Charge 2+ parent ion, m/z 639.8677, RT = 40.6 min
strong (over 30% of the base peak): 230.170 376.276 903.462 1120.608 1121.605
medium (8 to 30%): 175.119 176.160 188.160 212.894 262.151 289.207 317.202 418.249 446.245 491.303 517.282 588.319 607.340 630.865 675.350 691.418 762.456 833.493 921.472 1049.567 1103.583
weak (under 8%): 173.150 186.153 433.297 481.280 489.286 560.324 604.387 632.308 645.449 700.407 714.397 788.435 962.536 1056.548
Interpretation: [TMT6plex]-SEAASLDK[TMT6plex]
Chance of being right: 0.99
PTMs: a TMT 6/10/11-plex tag on the N-terminus and a TMT 6/10/11-plex tag on K8
Calculated mass: 1277.7233 Da
Intensity explained: 62%
Bond coverage: 7 of 7
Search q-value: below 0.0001
Source protein: Titin (TTN, A0A5F5PKC5)
Taxon: Equus caballus
Residues the ladder does not order: none
Assigned peaks: cleaved tag 230.170 | a1 289.207 | b1 317.202 | y1 376.276 | a2 418.249 | b2 446.245 | a3 489.286 | y2 491.303 | b3 517.282 | a4 560.324 | b4 588.319 | y3 604.387 | precursor-H2O(2+) 630.865 | b5 675.350 | y4 691.418 | y5 762.456 | b6 788.435 | y6 833.493 | b7 903.462 | y7 962.536

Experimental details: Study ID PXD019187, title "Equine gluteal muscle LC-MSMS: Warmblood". Sample from Equus caballus. Recorded for this sample: strain: Warmblood; material: gluteus medius muscle; mixed groups: myofibrillar myopathy and control horses in one TMT10 set; extract: RIPA buffer protein extract, tryptic peptides. The enzyme used for digestion was trypsin. The spectra were recorded on Q Exactive HF.